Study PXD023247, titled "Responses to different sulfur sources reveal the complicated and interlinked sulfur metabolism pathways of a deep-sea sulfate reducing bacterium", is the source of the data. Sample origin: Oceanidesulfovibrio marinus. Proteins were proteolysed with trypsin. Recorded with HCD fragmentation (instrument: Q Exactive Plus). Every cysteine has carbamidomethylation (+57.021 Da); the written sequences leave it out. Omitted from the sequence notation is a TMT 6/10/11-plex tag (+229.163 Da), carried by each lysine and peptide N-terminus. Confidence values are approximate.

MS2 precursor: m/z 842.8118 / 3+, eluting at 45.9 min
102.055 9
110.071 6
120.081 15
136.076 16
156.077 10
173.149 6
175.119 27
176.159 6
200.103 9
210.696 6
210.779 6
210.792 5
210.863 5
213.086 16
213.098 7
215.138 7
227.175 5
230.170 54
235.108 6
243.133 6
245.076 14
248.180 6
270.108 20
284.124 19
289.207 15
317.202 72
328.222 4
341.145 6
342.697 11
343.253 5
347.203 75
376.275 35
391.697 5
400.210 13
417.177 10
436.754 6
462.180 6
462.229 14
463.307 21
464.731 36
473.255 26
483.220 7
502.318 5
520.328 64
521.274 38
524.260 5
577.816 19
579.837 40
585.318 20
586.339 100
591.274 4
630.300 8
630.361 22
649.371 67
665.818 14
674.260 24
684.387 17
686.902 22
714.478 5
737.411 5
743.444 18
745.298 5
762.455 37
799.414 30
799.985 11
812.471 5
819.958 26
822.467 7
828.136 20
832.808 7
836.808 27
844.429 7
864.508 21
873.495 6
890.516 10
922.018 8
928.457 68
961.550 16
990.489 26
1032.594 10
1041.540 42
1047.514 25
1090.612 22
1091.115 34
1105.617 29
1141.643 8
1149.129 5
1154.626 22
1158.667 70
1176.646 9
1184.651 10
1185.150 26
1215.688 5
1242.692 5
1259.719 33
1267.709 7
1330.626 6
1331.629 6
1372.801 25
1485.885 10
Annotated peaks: imm. E (102.055), y1 (175.119), int(LT) (215.138), int(II) (227.175), tag ion (230.170), int(EI) (243.133), int(DE) (245.076), a1 (289.207), b1 (317.202), int(ILT) (328.222), y3 (347.203), y4 (462.229), int(PGNVD) (483.220), y8++ (579.837), b4 (585.318), y5 (591.274), y9++ (630.361), b5 (684.387), y10++ (686.902), y18+++ (737.411), y11++ (743.444), b6 (799.414), y12++ (799.985), int(PIKED) (812.471), precursor-H2O+++ (836.808), y13++ (864.508), y14++ (922.018), b7 (928.457), b8 (1041.540), b16++ (1090.612), b16++ M+1 (1091.115), y18++ (1105.617), y8-NH3 (1141.643), b9 (1154.626), y8 (1158.667), b18++ (1176.646), y9-NH3 (1242.692), y9 (1259.719), b10 (1267.709), y10 (1372.801), y11 (1485.885)
Ranked matches:
1. SPGNVDEIILTPIKEDATR (prob. 0.99)
Molecular formula: C105[13C]8H190N26[15N]2O36; Theoretical neutral mass: 2525.4107 Da; Share of listed intensity explained: 50%; Cleavages seen: 13 of 18; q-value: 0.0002; Neutral mass: 2525.414 Da; Order taken from the database: P2-N4, P12-K14, A17-T18